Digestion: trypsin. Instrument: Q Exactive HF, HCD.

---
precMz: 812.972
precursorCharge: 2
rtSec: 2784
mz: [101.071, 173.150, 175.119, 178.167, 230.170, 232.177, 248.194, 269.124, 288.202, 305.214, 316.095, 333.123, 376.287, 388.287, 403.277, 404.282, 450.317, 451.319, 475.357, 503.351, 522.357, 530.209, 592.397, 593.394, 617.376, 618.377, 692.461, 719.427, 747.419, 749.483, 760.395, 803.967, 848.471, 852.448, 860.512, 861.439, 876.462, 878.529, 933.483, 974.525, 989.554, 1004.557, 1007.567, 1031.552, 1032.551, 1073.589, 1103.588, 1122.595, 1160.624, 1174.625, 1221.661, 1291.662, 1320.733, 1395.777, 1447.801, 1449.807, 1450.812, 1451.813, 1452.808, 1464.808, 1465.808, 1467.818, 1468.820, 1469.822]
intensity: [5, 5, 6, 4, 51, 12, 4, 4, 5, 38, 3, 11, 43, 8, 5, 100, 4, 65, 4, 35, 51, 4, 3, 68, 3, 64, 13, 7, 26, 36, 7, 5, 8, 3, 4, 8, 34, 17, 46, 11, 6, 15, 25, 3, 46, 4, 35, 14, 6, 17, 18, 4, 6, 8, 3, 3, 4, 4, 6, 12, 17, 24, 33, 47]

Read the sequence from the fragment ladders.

With m/z 812.972 and charge 2+, the precursor has a neutral mass of 1623.929 Da.

y ions, from the C-terminus, starting at water plus a proton (19.018):
y1 451.319: +432.301 = K(+304.21)
y2 522.357: +71.038 = A
y3 593.394: +71.037 = A
y4 692.461: +99.067 = V
y5 749.483: +57.022 = G
y6 878.529: +129.046 = E
y7 1007.567: +129.038 = E
y8 1122.595: +115.028 = D
y9 1221.661: +99.066 = V
From the last y ion to the whole peptide (MH+): 403.28 = V with the terminal +304.21

Reading from the N-terminal end, the b series starts at a proton (1.007):
b1 404.282: +403.275 = V with the terminal +304.21
b2 503.351: +99.069 = V
b3 618.377: +115.026 = D
b4 747.419: +129.042 = E
b5 876.462: +129.043 = E
b6 933.483: +57.021 = G
b7 1032.551: +99.068 = V
b8 1103.588: +71.037 = A
b9 1174.625: +71.037 = A
Going from the last b ion to the whole peptide (MH+ minus water): 432.30 = K(+304.21)

Peptide: [TMTpro]-VVDEEGVAAK[TMTpro] | calculated mass: 1623.933 Da.

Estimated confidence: very strong, 99%
Labelled peaks: 305.214 is tag ion | 376.287 is a1 | 404.282 is b1 | 451.319 is y1 | 475.357 is a2 | 503.351 is b2 | 522.357 is y2 | 593.394 is y3 | 618.377 is b3 | 692.461 is y4 | 719.427 is a4 | 747.419 is b4 | 749.483 is y5 | 803.967 is precursor-H2O 2+ | 848.471 is a5 | 860.512 is y6-H2O | 876.462 is b5 | 878.529 is y6 | 933.483 is b6 | 989.554 is y7-H2O | 1004.557 is a7 | 1007.567 is y7 | 1032.551 is b7 | 1103.588 is b8 | 1122.595 is y8 | 1174.625 is b9 | 1221.661 is y9